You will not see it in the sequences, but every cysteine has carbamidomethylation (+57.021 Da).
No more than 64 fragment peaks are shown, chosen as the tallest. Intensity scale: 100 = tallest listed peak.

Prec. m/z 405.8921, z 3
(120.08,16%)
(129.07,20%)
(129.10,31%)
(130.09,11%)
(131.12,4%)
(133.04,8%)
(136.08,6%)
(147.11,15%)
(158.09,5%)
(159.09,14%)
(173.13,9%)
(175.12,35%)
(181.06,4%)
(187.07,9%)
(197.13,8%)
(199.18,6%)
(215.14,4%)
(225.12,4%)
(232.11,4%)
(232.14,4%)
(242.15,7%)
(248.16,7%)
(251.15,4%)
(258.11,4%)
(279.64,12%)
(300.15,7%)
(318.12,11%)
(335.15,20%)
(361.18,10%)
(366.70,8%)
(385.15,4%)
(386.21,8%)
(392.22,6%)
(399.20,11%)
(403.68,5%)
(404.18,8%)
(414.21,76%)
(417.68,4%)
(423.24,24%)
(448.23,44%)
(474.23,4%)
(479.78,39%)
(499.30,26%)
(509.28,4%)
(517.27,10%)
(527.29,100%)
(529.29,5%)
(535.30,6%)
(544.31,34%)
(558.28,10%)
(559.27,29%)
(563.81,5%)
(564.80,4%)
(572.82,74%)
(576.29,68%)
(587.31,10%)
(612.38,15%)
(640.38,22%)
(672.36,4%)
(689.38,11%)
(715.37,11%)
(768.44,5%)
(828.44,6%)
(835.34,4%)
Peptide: RAGQ(+0.98)LLQLCR
How sure: 95%
PTMs: deamidation on Q4; Chemical formula: C50H90N18O15S; Bonds covered: 6 of 9; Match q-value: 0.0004; Protein's organism: Dicentrarchus labrax
Annotated peaks: b5 527.29 | b4 414.21 | y4 576.29 | y3 448.23 | y1 175.12 | y4-NH3 559.27 | a5 499.30 | b6 640.38 | internal AG 129.07 | y2 335.15 | a6 612.38 | y5 689.38 | y2-NH3 318.12 | y4-H2O 558.28 | internal GQ(+0.98) 187.07 | a4 386.21 | immonium C(cam) 133.04 | internal LQ 242.15 | internal GQ(+0.98)L 300.15 | y1-NH3 158.09 | b7 768.44 | b5-H2O 509.28 | internal AGQ(+0.98) 258.11 | y5-NH3 672.36

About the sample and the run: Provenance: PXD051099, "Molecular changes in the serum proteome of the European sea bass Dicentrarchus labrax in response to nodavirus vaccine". Sample source (organism): Dicentrarchus labrax. Sample conditions: material: blood serum. The protein sample was treated with trypsin for digestion. MS/MS acquired on Orbitrap Exploris 480.